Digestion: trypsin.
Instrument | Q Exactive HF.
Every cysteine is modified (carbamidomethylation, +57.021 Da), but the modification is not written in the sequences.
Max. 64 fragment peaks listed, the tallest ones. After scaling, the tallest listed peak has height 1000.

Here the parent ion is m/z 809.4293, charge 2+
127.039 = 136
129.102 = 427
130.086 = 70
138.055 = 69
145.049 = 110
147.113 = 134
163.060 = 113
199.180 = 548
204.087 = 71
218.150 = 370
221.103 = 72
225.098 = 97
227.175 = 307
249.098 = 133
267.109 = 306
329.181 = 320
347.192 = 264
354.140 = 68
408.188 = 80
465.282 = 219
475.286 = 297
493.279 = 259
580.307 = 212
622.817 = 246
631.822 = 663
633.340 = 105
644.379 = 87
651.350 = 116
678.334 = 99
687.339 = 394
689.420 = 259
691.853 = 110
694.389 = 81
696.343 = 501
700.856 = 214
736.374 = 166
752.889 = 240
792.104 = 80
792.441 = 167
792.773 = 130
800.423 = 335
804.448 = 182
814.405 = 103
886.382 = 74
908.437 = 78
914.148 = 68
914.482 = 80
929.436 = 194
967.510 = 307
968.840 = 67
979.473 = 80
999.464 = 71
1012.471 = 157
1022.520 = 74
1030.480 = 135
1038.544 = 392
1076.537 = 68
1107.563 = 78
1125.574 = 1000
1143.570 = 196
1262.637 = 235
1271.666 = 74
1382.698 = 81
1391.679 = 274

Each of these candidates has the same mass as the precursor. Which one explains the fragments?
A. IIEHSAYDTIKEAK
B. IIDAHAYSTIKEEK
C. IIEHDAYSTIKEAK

Pick A, IIEHSAYDTIKEAK. Match counts for b and y ions: 25 for A, 6 for B and 19 for C.

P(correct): 0.99
Explained peaks:
| m/z | ion |
|---|---|
| 129.10 | y1-H2O |
| 130.09 | y1-NH3 |
| 147.11 | y1 |
| 199.18 | a2 |
| 218.15 | y2 |
| 225.10 | int(HS) |
| 227.18 | b2 |
| 249.10 | int(EH-H2O) |
| 267.11 | int(EH) |
| 329.18 | y3-H2O |
| 347.19 | y3 |
| 354.14 | int(EHS) |
| 465.28 | a4 |
| 475.29 | y4 |
| 493.28 | b4 |
| 580.31 | b5 |
| 622.82 | y11-H2O++ |
| 631.82 | y11++ |
| 633.34 | b6-H2O |
| 651.35 | b6 |
| 687.34 | y12-H2O++ |
| 689.42 | y6 |
| 691.85 | b12-H2O++ |
| 696.34 | y12++ |
| 700.86 | b12++ |
| 736.37 | b13++ |
| 752.89 | y13++ |
| 800.42 | p-H2O++ |
| 804.45 | y7 |
| 814.41 | b7 |
| 929.44 | b8 |
| 967.51 | y8 |
| 1012.47 | b9-H2O |
| 1030.48 | b9 |
| 1038.54 | y9 |
| 1107.56 | y10-H2O |
| 1125.57 | y10 |
| 1143.57 | b10 |
| 1262.64 | y11 |
| 1271.67 | b11 |
| 1382.70 | b12-H2O |
| 1391.68 | y12 |